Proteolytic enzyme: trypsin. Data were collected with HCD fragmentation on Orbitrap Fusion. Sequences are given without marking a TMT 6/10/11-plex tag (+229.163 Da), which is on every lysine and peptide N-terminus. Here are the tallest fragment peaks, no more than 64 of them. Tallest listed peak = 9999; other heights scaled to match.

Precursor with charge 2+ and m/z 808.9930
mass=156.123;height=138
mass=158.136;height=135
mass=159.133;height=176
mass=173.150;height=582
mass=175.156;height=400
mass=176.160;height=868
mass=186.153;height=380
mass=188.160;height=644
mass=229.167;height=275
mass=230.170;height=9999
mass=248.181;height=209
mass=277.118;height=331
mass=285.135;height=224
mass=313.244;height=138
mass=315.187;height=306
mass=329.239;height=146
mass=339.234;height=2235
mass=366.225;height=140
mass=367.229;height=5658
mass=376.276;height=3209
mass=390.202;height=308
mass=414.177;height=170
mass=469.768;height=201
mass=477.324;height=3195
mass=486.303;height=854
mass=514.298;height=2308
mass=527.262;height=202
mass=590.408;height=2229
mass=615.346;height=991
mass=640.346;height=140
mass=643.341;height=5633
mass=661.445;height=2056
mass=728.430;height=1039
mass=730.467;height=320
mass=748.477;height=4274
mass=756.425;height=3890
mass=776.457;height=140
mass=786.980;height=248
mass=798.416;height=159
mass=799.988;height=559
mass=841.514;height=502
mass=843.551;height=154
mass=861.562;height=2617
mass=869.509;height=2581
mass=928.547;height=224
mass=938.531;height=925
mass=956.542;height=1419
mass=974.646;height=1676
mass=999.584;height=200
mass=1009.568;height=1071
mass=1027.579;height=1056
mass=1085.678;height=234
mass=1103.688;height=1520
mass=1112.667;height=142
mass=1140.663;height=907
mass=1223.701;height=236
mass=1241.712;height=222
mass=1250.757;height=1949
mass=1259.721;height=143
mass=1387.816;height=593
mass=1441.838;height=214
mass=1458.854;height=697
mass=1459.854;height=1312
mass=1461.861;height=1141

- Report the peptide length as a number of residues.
  The peptide is 10 residues long.

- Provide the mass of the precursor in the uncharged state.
  First m/z − 1.00728, then × 2: 1615.971 Da.

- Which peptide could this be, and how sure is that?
  HFELLSALTK
Posterior probability: 99%

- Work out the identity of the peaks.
  y1 376.276; y2 477.324; y3 590.408; y4 661.445; y5 748.477; y6 861.562; y7 974.646; y8 1103.688; y9 1250.757; b1 367.229; b2 514.298; b3 643.341; b4 756.425; b5 869.509; b6 956.542; b7 1027.579; b8 1140.663; b9 1241.712; y5-H2O 730.467; y5-NH3++ 366.225; y6-H2O 843.551; y8-H2O 1085.678; b6-H2O 938.531; b6-H2O++ 469.768; b7-H2O 1009.568; b9-H2O 1223.701; a1 339.234; a2 486.303; a3 615.346; a4 728.430; a5 841.514; a6 928.547; a7 999.584; a8 1112.667; prec-H2O++ 799.988; int(FE) 277.118; int(FEL) 390.202; intact tag 230.170

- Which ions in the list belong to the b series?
  b1, b2, b3, b4, b5, b6, b7, b8 and b9.

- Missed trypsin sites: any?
  None were missed.

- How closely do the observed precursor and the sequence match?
  Error in ppm: +0.7 (calculated m/z 808.9924).